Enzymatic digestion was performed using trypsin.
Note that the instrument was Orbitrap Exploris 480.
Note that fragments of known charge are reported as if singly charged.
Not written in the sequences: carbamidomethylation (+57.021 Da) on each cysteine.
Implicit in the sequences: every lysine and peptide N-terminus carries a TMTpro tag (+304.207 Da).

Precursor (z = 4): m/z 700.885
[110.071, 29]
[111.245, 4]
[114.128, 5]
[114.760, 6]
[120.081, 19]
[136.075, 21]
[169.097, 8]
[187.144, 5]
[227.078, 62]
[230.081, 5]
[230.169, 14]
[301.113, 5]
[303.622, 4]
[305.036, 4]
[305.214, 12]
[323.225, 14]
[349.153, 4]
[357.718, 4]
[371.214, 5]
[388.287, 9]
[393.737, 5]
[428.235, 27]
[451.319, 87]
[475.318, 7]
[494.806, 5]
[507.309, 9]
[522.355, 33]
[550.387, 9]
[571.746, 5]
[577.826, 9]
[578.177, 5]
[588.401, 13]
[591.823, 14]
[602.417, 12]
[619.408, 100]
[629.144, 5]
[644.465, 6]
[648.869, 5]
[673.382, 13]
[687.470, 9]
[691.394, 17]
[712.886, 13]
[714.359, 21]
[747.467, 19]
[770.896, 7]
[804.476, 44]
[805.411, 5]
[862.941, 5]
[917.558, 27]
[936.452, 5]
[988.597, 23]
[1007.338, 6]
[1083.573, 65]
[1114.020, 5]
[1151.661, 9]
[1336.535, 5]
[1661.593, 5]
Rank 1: TTPSIIAYM[+15.9949]EDGEILVGAPAK
Certainty: very high
Elemental formula: C113[13C]14H208N24[15N]4O39S
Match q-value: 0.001
Order taken from the database: T1-T2, P3-S4, M9-V16, G17-A18
Peak annotations: 136.08 -> Imm-Y | 169.10 -> internal-AP | 305.21 -> tag ion | 451.32 -> y1 | 507.31 -> b2 | 522.36 -> y2 | 619.41 -> y3 | 673.38 -> b4-H2O | 691.39 -> b4 | 747.47 -> y5 | 804.48 -> b5 | 917.56 -> b6 | 988.60 -> b7 | 1151.66 -> b8